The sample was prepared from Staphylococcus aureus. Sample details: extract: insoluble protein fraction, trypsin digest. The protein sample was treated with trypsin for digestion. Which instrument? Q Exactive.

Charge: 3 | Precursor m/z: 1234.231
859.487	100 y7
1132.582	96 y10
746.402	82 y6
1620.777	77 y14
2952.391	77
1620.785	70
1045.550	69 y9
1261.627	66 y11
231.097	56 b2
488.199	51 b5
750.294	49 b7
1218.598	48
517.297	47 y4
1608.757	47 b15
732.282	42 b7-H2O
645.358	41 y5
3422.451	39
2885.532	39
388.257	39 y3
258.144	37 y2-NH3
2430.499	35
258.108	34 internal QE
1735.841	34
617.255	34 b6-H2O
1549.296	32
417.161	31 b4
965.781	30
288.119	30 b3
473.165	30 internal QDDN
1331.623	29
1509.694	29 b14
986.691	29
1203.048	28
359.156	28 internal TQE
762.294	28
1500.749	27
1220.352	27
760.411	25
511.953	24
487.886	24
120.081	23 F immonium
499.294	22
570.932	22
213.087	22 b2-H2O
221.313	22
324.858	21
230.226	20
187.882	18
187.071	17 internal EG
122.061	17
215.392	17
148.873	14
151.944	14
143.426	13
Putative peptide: TEGEAFDPNIHQAVVQDDNPDFESGEITQELQK
Estimated probability: 99%
Calculated monoisotopic mass: 3699.6813 Da; Share of listed intensity explained: 58%; Cleavages seen: 16 of 32; Source protein: Protein GrpE (grpE, P63191); Protein positions: 158-190; Taxon: Staphylococcus aureus; Measured neutral mass: 3699.671 Da